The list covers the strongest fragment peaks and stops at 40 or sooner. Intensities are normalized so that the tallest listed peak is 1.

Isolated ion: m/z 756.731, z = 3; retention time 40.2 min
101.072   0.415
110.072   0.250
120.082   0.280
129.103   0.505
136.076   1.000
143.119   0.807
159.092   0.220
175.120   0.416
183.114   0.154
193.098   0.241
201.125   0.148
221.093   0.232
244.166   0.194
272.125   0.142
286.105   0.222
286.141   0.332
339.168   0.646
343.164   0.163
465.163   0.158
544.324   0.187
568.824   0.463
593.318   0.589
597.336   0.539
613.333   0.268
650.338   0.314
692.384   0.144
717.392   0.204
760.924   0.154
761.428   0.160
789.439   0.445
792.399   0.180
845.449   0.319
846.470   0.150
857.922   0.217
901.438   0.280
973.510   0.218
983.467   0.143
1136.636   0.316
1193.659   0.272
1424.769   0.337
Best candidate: [Carbamidomethyl]-LDGYELPSSLPPHLVPPSHR (confidence 0.25); or LD[Carbamidomethyl]GYELPSSLPPHLVPPSHR (confidence 0.10)
Peak assignments under the best match:
110.072	imm(H)
136.076	imm(Y)
143.119	a1
175.120	y1
272.125	internal PSS
286.141	b2
343.164	b3
465.163	internal DGYE
544.324	internal PPHLV
568.824	y10++
593.318	y5
692.384	y6
760.924	y14++
761.428	y14++ iso1
1136.636	y10

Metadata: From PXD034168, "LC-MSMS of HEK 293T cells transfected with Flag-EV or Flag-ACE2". Sample source (organism): Homo sapiens. Sample conditions: strain: HEK293T; material: cell lysate; genotype: Flag empty vector; treatment: bait: none (Flag empty vector control); extract: anti-FLAG M2 immunoprecipitation, whole gel lane. Proteins were digested with trypsin. How were the spectra acquired? On Q Exactive HF, using HCD.